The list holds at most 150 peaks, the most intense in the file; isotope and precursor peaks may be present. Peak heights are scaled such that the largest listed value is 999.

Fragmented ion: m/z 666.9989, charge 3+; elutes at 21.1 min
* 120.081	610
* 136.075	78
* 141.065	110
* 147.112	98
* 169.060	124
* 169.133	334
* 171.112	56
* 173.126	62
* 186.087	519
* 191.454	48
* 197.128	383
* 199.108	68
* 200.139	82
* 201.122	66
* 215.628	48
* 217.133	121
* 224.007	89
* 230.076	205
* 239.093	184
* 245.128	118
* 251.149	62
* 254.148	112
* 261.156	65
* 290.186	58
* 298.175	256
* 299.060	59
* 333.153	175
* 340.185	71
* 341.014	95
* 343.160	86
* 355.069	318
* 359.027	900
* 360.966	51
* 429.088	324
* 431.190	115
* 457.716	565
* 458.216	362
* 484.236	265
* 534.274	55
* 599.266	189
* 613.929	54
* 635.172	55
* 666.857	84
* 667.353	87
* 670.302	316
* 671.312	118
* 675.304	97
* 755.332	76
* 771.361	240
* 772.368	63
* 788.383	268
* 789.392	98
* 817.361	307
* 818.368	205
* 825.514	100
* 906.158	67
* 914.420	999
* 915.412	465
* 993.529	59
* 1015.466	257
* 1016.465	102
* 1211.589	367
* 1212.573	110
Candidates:
1) ANFLDNIPVTPFADYSSK (confidence 99%)
Chemical formula: C92H135N21O29; Error: +0.7 ppm; Bonds covered: 11 of 17; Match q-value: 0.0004; Source protein: Uncharacterized protein (DDB_G0273247, Q557C7); Observed mass: 1997.975 Da
Annotation: immonium F (120.081), immonium Y (136.075), y1 (147.112), b2-NH3 (169.060), int PV-CO (169.133), int TP-CO (171.112), int VT-CO (173.126), b2 (186.087), int PV (197.128), int TP (199.108), int VT (201.122), int PF-CO (217.133), int DN (230.076), int PF (245.128), int FL (261.156), int PVT (298.175), b3 (333.153), int LDN (343.160), int PFAD (431.190), y8 2+ (457.716), y8 2+ M+1 (458.216), y4 (484.236), y5 (599.266), y6 (670.302), b6 (675.304), b7-NH3 (771.361), b7-NH3 M+1 (772.368), b7 (788.383), b7 M+1 (789.392), y7 (817.361), y7 M+1 (818.368), y8 (914.420), y9 (1015.466), y9 M+1 (1016.465), y11 (1211.589)

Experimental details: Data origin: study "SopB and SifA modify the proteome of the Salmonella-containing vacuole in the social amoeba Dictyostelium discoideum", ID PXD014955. Organisms in this study: Dictyostelium discoideum and Salmonella enterica subsp. enterica serovar Typhimurium str. 14028S. Recorded for this sample: fraction: gel slice 3. The protease used was trypsin. Acquisition details: instrument Q Exactive, fragmentation HCD.